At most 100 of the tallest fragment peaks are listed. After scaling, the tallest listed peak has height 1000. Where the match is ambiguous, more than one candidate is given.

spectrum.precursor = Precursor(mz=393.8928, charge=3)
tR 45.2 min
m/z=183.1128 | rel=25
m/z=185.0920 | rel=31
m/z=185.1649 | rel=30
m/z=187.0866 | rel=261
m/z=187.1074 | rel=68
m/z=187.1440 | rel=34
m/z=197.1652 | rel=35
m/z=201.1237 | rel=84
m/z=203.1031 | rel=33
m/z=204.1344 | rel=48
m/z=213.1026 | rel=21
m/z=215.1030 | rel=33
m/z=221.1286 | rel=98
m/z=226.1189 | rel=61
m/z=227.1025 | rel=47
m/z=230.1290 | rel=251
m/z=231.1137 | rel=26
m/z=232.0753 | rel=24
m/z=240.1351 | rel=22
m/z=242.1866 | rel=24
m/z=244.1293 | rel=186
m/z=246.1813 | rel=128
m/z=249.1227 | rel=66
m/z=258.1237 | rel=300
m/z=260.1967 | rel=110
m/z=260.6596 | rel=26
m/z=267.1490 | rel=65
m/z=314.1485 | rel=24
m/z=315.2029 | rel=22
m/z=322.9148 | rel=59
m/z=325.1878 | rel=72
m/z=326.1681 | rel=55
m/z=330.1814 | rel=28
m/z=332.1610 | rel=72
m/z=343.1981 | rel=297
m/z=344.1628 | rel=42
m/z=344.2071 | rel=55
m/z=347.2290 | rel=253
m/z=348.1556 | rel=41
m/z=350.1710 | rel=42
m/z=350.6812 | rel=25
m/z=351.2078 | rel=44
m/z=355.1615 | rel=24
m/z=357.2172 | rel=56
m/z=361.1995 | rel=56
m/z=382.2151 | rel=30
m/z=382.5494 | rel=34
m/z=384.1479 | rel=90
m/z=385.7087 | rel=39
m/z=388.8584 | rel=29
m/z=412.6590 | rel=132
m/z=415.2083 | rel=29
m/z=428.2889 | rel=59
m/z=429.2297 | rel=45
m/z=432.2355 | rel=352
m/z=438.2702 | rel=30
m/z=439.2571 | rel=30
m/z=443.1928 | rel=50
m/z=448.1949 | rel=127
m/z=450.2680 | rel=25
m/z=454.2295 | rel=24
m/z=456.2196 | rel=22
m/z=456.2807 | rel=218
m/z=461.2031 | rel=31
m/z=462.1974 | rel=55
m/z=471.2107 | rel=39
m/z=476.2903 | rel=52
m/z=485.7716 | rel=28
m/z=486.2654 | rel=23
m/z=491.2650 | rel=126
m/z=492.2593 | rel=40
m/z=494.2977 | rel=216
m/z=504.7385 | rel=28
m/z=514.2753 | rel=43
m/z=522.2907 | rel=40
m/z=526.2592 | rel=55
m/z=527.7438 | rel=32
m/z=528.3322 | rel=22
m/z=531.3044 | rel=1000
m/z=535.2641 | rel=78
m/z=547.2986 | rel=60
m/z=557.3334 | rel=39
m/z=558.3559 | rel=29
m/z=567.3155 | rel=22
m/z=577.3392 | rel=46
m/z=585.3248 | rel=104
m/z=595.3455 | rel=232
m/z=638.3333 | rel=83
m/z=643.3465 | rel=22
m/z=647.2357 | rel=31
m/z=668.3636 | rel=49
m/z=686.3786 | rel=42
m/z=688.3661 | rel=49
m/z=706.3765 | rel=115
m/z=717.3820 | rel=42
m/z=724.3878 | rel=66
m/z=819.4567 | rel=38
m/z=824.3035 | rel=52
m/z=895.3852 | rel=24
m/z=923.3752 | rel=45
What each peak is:
246.1813	y2 +VK
347.2290	y3 +T
494.2977	y4 +F
595.3455	y5 +T
724.3878	y6 +E
244.1293	b2 +KD
343.1981	b3 +V
456.2807	b4 +L
585.3248	b5 +E
686.3786	b6 +T
476.2903	y4-H2O
577.3392	y5-H2O
706.3765	y6-H2O
819.4567	y7-H2O
226.1189	b2-H2O
227.1025	b2-NH3
325.1878	b3-H2O
326.1681	b3-NH3
438.2702	b4-H2O
439.2571	b4-NH3
567.3155	b5-H2O
668.3636	b6-H2O
315.2029	a3
428.2889	a4
557.3334	a5
332.1610	internal TFT-H2O
350.1710	internal TFT
First choice: KDVLETFTVK (confidence 99%)
Modified residues: none; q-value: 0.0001; From protein: CD9 antigen (CD9, P21926); Position in protein: 170-179; Species: Homo sapiens; Precursor neutral mass: 1178.657 Da

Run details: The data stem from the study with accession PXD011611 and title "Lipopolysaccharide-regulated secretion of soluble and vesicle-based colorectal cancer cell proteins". The origin of the sample is Homo sapiens. Conditions of this sample: health: colorectal cancer. The digestion used trypsin. These are HCD spectra acquired on Q Exactive.